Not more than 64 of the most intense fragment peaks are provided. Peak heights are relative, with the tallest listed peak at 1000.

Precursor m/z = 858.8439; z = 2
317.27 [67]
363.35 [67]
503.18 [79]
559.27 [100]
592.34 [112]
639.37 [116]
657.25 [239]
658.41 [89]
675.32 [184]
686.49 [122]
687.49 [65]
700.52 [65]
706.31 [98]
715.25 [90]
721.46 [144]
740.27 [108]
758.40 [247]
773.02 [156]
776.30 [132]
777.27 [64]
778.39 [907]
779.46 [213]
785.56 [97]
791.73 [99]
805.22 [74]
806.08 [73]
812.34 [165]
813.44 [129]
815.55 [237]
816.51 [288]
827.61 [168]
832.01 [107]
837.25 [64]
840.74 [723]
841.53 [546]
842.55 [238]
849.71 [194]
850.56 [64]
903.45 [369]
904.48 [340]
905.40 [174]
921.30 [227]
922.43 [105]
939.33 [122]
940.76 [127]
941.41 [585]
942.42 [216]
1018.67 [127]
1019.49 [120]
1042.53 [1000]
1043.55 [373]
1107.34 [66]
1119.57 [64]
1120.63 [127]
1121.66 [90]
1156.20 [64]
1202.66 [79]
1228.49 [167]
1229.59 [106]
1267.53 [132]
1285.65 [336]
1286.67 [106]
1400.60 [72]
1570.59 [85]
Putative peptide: GDDGSGWTYGEC[Carbamidomethyl]DGLK
Reliability: 0.99
Other candidates: nothing close
Molecular formula: C71H101N19O29S
Theoretical neutral mass: 1715.6733 Da
Precursor mass error: -0.0 ppm
Share of listed intensity explained: 48%
From protein: Protein BZZ1 (BZZ1, P38822)
Residues: 609-624
Protein's organism: Saccharomyces cerevisiae
Assignments: y5 = 592.34; y6 = 721.46; y7 = 778.39; y8 = 941.41; y9 = 1042.53; y10 = 1228.49; y11 = 1285.65; y14++ = 773.02; b7 = 675.32; b8 = 776.30; b9 = 939.33; b13 = 1400.60; b15 = 1570.59; b7-H2O = 657.25; b8-H2O = 758.40; b11-H2O = 1107.34; b12-H2O = 1267.53; b7-H2O iso1 = 658.41; b8 iso1 = 777.27; y7 iso1 = 779.46; y8 iso1 = 942.42; y9 iso1 = 1043.55; y10 iso1 = 1229.59; y11 iso1 = 1286.67

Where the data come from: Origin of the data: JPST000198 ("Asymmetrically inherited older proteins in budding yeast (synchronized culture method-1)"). The sample derives from Saccharomyces cerevisiae. Conditions of this sample: material: mother cells; treatment: alpha-factor synchronization; time: one cell cycle after G1 release; fraction: fraction 1. Proteins were proteolysed with trypsin. For these measurements the instrument was LTQ Orbitrap. Low-resolution MS/MS; allow 0.5 m/z on fragment masses.